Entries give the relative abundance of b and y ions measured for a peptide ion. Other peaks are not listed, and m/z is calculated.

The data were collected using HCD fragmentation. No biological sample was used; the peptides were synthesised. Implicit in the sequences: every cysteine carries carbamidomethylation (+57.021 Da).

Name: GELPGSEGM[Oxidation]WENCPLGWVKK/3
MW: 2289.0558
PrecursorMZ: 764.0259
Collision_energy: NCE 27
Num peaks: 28
147.113 3 y1
187.071 30 b2
275.208 5 y2
300.155 11 b3
374.276 3 y3
397.208 1 b4
414.261 4 y7^2
494.276 2 y8^2
541.262 1 b6
551.297 1 y9^2
560.355 1 y4
615.819 1 y10^2
617.377 6 y5
708.858 1 y11^2
730.461 2 y6
782.376 1 y12^2
810.887 5 y13^2
827.514 16 y7
874.361 1 b9
875.408 3 y14^2
918.924 4 y15^2
947.435 13 y16^2
995.961 100 y17^2
1052.503 5 y18^2
1101.587 5 y9
1230.630 2 y10
1416.709 2 y11
1620.766 1 y13

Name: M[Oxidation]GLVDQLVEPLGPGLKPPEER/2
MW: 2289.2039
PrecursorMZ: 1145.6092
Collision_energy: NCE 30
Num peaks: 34
175.119 8 y1
205.064 7 b2
304.162 10 y2
318.148 22 b3
417.217 8 b4
433.204 2 y3
530.257 7 y4
532.244 7 b5
627.310 100 y5
645.364 7 y12^2
660.302 7 b6
709.886 2 y13^2
755.405 14 y6
773.386 13 b7
872.455 11 b8
879.991 11 y16^2
925.510 2 y8
937.505 8 y17^2
987.039 4 y18^2
1001.497 12 b9
1022.563 14 y9
1043.581 2 y19^2
1079.584 20 y10
1192.668 3 y11
1211.634 3 b11
1268.656 3 b12
1289.721 59 y12
1418.764 27 y13
1517.832 20 y14
1535.814 2 b15
1630.916 6 y15
1663.909 2 b16
1758.975 2 y16
1874.002 3 y17

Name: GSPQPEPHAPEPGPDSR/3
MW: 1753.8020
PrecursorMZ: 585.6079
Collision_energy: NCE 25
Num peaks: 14
262.151 8 y2
314.656 3 y6^2
370.172 5 b4
379.177 4 y7^2
427.704 7 y8^2
531.252 2 y5
580.278 30 y11^2
628.305 8 y6
693.320 100 b7
693.326 100 y13^2
757.348 4 y7
757.355 4 y14^2
805.882 13 y15^2
854.400 15 y8

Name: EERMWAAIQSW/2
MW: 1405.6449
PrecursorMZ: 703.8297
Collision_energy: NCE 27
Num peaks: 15
205.097 50 y1
292.129 83 y2
402.179 24 b6^2
420.188 16 y3
437.697 12 b7^2
494.239 7 b8^2
546.234 5 b4
558.269 8 b9^2
601.785 12 b10^2
732.313 13 b5
803.350 23 b6
874.388 75 b7
987.472 96 b8
1115.530 100 b9
1202.562 30 b10

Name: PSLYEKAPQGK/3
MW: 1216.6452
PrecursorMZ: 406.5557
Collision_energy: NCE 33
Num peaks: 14
147.113 34 y1
185.092 51 b2
204.134 24 y2
215.126 9 y4^2
298.176 24 b3
429.246 100 y4
460.745 22 y8^2
461.239 19 b4
500.283 48 y5
517.287 17 y9^2
560.803 21 y10^2
590.282 9 b5
757.420 21 y7
920.484 22 y8

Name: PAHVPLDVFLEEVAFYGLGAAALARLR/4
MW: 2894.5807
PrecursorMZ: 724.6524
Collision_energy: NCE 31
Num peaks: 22
169.097 1 b2
175.119 2 y1
288.203 2 y2
365.698 1 b7^2
405.224 3 b4
415.232 3 b8^2
449.783 1 y9^2
488.766 4 b9^2
534.835 5 y11^2
609.830 3 b11^2
616.367 7 y12^2
674.351 3 b12^2
689.901 13 y13^2
725.420 100 y14^2
730.388 3 b7
774.954 12 y15^2
829.457 6 b8
839.475 9 y16^2
903.997 12 y17^2
960.539 3 y18^2
976.525 6 b9
1089.609 3 b10

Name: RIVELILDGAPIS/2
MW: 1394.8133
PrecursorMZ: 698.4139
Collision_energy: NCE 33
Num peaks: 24
106.050 1 y1
219.134 7 y2
316.187 100 y3
362.739 8 b6^2
369.261 3 b3
387.224 2 y4
419.281 10 b7^2
444.245 1 y5
476.795 8 b8^2
498.303 6 b4
505.306 12 b9^2
540.824 1 b10^2
559.272 1 y6
589.351 2 b11^2
611.388 13 b5
672.356 1 y7
724.472 29 b6
785.440 1 y8
837.556 7 b7
952.583 16 b8
1009.604 18 b9
1080.641 90 b10
1177.694 1 b11
1290.778 1 b12

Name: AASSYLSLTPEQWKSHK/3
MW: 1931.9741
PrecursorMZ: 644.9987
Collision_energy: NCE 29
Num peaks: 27
143.081 58 b2
147.113 23 y1
230.114 16 b3
284.172 6 y2
317.146 3 b4
343.193 2 y5^2
371.204 16 y3
480.209 8 b5
499.299 10 y4
520.270 70 y8^2
570.793 53 y9^2
627.336 26 y10^2
670.852 100 y11^2
685.378 11 y5
727.394 82 y12^2
793.409 17 b8
808.925 38 y13^2
813.437 6 y6
852.441 26 y14^2
894.457 6 b9
895.957 64 y15^2
931.476 7 y16^2
942.479 4 y7
1039.532 73 y8
1140.580 23 y9
1253.664 6 y10
1340.696 9 y11

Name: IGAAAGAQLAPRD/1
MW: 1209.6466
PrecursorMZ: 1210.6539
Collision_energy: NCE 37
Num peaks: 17
171.113 24 b2
242.150 82 b3
290.146 9 y2
313.187 90 b4
384.224 50 b5
387.199 86 y3
441.246 74 b6
458.236 36 y4
512.283 84 b7
571.320 36 y5
640.341 100 b8
753.425 27 b9
824.462 15 b10
827.437 13 y8
898.474 14 y9
969.511 11 y10
1077.616 41 b12

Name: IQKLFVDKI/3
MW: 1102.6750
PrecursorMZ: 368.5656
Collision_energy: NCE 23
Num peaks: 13
132.102 13 y1
242.150 13 b2
260.197 23 y2
370.245 11 b3
375.224 26 y3
431.773 28 y7^2
474.292 34 y4
483.329 5 b4
486.797 100 b8^2
495.803 81 y8^2
621.361 33 y5
630.397 4 b5
734.445 26 y6

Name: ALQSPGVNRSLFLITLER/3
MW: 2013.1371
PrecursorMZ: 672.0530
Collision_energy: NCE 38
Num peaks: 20
175.119 66 y1
185.128 26 b2
304.162 6 y2
313.187 12 b3
400.219 11 b4
417.246 6 y3
518.293 26 y4
631.377 20 y5
681.399 4 y11^2
730.933 4 y12^2
744.461 13 y6
759.444 13 y13^2
799.457 17 b15^2
807.970 100 y14^2
851.486 72 y15^2
891.530 15 y7
915.515 42 y16^2
923.506 4 b9
1004.614 4 y8
1091.646 14 y9